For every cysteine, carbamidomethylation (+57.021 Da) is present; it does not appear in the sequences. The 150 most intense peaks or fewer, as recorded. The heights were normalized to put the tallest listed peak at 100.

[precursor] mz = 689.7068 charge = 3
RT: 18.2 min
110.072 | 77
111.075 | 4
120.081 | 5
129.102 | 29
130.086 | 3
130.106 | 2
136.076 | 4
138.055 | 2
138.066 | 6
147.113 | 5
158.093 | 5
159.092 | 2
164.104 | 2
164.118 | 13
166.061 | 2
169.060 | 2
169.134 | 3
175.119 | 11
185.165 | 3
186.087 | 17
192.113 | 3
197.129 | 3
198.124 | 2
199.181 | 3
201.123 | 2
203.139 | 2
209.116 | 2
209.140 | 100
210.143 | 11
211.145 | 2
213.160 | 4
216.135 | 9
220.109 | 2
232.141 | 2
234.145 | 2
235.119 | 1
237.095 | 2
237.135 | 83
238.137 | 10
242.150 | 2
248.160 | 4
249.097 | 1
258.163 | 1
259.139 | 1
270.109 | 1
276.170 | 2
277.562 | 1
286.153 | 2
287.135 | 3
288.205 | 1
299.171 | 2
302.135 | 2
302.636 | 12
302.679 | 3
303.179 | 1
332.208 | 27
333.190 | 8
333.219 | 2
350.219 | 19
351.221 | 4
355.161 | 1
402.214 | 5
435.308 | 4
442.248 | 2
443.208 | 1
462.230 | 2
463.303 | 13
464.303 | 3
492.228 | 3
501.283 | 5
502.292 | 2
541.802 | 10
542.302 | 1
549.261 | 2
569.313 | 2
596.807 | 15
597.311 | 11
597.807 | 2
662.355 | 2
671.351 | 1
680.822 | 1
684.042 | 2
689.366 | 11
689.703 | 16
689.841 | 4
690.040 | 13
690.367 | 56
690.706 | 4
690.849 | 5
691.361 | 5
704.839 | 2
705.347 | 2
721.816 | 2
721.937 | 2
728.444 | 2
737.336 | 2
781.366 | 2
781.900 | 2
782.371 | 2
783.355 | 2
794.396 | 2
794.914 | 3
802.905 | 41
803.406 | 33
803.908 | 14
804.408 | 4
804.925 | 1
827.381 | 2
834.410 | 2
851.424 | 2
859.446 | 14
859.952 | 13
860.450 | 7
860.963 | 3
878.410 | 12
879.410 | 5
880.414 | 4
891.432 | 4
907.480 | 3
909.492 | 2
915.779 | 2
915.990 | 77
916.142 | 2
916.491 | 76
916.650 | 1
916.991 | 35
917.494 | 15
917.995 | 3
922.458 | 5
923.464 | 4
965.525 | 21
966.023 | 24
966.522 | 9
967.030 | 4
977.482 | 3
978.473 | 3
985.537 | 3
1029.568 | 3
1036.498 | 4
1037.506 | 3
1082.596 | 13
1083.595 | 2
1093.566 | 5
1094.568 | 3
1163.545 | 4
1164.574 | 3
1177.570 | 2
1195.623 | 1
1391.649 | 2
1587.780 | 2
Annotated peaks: 175.119 y1, 276.170 y2, 333.190 y3, 462.230 y4, 549.261 y5, 922.458 y8, 1036.498 y9, 596.807 y10++, 704.839 y12++, 802.905 y14++, 859.446 y15++, 915.990 y16++, 965.525 y17++, 237.135 b2, 350.219 b3, 463.303 b4, 158.093 y1-NH3, 259.139 y2-NH3, 1391.649 y12-NH3, 1587.780 y14-NH3, 794.396 y14-NH3++, 907.480 y16-NH3++, 332.208 b3-H2O, 209.140 a2, 435.308 a4, 689.703 prec+++, 169.134 internal PV-CO, 185.165 internal VL-CO, 197.129 internal PV, 201.123 internal VT, 211.145 internal LP, 213.160 internal VL, 110.072 imm(H), 136.076 imm(Y), 111.075 imm(H) isotope, 210.143 a2 isotope, 238.137 b2 isotope, 351.221 b3 isotope, 464.303 b4 isotope, 597.311 y10++ isotope, 597.807 y10++ 2nd isotope, 690.040 prec+++ isotope, 705.347 y12++ isotope, 803.406 y14++ isotope, 803.908 y14++ 2nd isotope, 804.408 y14++ 3rd isotope, 859.952 y15++ isotope, 860.450 y15++ 2nd isotope, 916.491 y16++ isotope, 916.991 y16++ 2nd isotope, 917.494 y16++ 3rd isotope, 923.464 y8 isotope, 966.023 y17++ isotope, 966.522 y17++ 2nd isotope, 967.030 y17++ 3rd isotope, 1037.506 y9 isotope
ID: HVLLPVTDRNPYLSEGTR (very strong)
Calculated monoisotopic mass: 2066.0909 Da | Precursor error: +3.7 ppm | Share of listed intensity explained: 69% | Bond coverage: 13 of 17 | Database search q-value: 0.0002 | Protein match: UspA domain-containing protein (LOC100838041, I1ISC8) | Protein positions: 69-86 | Species: Brachypodium distachyon | Observed mass: 2066.099 Da | Residues the ladder does not order: P5-V6, T7-D8, P11-L13

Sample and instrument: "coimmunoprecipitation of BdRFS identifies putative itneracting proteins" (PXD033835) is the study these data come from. The material is from Brachypodium distachyon. The study looks for proteins that interact with the Brachypodium distachyon Regulator of Stress and Flowering protein (BdRFS) in healthy leaf tissue. An N-terminally His-SUMO-tagged BdRFS, truncated by its first 45 residues to make it soluble, was used as bait for co-immunoprecipitation, and the eluted proteins were identified by LC-MS/MS. Sample conditions: material: leaf; health: healthy; extract: co-immunoprecipitation eluate, in-gel trypsin digest. Proteins were digested with trypsin. The measurements used Q Exactive HF as the mass spectrometer and HCD for fragmentation.